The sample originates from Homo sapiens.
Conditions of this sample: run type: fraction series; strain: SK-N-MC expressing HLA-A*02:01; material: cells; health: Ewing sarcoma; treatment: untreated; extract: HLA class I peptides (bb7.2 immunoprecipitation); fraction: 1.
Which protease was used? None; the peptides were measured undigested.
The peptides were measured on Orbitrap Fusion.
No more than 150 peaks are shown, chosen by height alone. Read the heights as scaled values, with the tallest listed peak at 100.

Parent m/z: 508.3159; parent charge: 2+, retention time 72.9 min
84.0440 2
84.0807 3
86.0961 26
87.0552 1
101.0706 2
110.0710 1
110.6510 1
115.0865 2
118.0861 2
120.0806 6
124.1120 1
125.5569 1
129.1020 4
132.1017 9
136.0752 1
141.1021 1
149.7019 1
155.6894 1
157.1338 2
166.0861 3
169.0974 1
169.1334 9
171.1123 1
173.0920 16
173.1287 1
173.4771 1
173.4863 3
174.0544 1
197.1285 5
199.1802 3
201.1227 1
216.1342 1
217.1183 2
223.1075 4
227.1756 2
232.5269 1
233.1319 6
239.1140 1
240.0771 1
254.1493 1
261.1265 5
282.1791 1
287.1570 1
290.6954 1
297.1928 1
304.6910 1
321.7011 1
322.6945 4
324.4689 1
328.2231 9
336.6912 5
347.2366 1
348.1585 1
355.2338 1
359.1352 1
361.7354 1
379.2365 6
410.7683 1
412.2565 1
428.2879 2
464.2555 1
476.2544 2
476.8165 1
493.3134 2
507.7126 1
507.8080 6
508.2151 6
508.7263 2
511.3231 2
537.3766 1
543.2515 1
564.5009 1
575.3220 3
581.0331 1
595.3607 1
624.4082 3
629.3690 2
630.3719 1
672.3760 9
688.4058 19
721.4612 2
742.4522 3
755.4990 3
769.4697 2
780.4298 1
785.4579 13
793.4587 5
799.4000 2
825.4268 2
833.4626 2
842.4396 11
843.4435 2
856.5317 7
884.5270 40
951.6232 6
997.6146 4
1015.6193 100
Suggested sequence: M(ox)LSKVLPVL
Conf.: very strong
Calculated mass: 1014.6147 Da
Precursor error: +2.5 ppm
Source protein: Gamma-aminobutyric acid receptor subunit epsilon (GABRE, P78334)
Residues: 1-9
Protein's organism: Homo sapiens
Observed mass: 1014.617 Da
Order not fixed by the main ion series: M1-L2
Fragment ions:
| m/z | ion |
|---|---|
| 1015.6193 | precursor |
| 884.5270 | b8 |
| 86.0961 | Imm-L/I |
| 688.4058 | b6 |
| 785.4579 | b7 |
| 132.1017 | y1 |
| 328.2231 | y3 |
| 856.5317 | a8 |
| 233.1319 | a2 |
| 197.1285 | b2-CH4SO |
| 261.1265 | b2 |
| 755.4990 | y7 |
| 575.3220 | b5 |
| 624.4082 | b6-CH4SO |
| 84.0807 | Imm-K-NH3 |
| 511.3231 | b5-CH4SO |
| 721.4612 | b7-CH4SO |
| 428.2879 | int. LSKV |
| 476.2544 | b4 |
| 412.2565 | b4-CH4SO |
| 348.1585 | b3 |